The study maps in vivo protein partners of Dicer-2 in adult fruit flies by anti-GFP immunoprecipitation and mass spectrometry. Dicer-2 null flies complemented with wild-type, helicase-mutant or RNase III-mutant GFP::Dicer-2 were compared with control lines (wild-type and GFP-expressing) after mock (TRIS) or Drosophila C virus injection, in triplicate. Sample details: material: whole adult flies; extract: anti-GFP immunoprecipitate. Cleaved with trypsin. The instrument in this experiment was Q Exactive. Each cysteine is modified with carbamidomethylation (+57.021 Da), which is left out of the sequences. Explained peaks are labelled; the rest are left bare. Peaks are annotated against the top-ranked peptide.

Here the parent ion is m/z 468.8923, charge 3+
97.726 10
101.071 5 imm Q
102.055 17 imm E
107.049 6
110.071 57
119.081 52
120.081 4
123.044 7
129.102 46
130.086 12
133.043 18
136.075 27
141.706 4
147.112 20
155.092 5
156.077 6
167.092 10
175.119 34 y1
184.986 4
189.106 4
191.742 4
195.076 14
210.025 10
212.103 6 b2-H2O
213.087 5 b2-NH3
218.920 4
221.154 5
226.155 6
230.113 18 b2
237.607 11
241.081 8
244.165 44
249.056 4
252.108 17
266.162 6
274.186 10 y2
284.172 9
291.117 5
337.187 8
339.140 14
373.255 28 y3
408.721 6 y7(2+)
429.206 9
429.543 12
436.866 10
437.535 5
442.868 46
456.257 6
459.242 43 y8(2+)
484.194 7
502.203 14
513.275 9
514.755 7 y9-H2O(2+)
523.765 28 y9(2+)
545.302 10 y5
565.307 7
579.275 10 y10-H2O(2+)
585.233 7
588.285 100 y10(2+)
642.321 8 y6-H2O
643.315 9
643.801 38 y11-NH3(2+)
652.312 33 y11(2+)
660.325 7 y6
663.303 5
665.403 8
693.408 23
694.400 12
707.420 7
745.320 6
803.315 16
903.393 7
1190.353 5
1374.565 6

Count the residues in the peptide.
Its length is 12 residues.

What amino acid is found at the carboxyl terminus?
That is arginine (R).

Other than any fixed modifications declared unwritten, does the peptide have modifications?
None.

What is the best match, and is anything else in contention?
TQEETRDGDVVR
Conf.: 90%

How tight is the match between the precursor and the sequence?
Referenced to the computed m/z of 468.8953, the error is -6.4 ppm.

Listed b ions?
b2.

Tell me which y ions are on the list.
y1, y2, y3, y5, y6, y7, y8, y9, y10 and y11.

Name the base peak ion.
The ion y10(2+) accounts for m/z 588.285: the last 10 residues (EETRDGDVVR), charge 2+.